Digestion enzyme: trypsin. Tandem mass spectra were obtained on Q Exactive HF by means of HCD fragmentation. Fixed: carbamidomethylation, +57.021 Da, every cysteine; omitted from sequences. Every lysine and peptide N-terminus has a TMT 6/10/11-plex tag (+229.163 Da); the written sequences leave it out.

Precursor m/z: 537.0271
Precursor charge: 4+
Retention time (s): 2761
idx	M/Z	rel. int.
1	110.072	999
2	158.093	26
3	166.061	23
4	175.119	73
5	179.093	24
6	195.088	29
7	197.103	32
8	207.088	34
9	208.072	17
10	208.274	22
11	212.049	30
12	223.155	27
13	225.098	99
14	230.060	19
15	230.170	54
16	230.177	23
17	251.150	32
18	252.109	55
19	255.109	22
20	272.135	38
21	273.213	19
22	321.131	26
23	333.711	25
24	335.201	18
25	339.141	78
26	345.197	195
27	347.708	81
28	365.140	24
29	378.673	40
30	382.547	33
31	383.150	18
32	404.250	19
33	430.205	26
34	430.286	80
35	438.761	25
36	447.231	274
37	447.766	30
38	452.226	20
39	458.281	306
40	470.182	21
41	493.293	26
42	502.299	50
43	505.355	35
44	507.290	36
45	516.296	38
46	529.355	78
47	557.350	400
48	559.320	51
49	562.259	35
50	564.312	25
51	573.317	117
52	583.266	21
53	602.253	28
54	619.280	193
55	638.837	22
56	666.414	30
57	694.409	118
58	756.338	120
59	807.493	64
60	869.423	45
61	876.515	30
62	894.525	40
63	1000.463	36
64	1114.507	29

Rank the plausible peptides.
#1 DLVHLSHNMLHGDGTNR (0.99)

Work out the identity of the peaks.
110.07 (imm H); 158.09 (y1-NH3); 175.12 (y1); 195.09 (internal HG); 197.10 (internal SH-CO); 207.09 (internal SH-H2O); 223.16 (internal HL-CO); 225.10 (internal SH); 230.17 (whole tag); 251.15 (internal HL); 252.11 (internal HN); 272.14 (y2-NH3); 321.13 (internal SHN-H2O); 339.14 (internal SHN); 345.20 (b1); 347.71 (b4²⁺); 378.67 (y7²⁺); 382.55 (b8³⁺); 383.15 (internal HNM); 404.25 (b5²⁺); 430.21 (y4-NH3); 430.29 (a2); 438.76 (b6-H2O²⁺); 447.23 (y4); 447.77 (b6²⁺); 452.23 (internal LSHN); 458.28 (b2); 470.18 (internal SHNM); 507.29 (b7-H2O²⁺); 516.30 (b7²⁺); 529.36 (a3); 557.35 (b3); 562.26 (y5); 564.31 (b8-H2O²⁺); 573.32 (b8²⁺); 602.25 (y6-NH3); 619.28 (y6); 638.84 (b9²⁺); 666.41 (a4); 694.41 (b4); 756.34 (y7); 807.49 (b5); 869.42 (y8); 876.52 (b6-H2O); 894.53 (b6); 1000.46 (y9); 1114.51 (y10)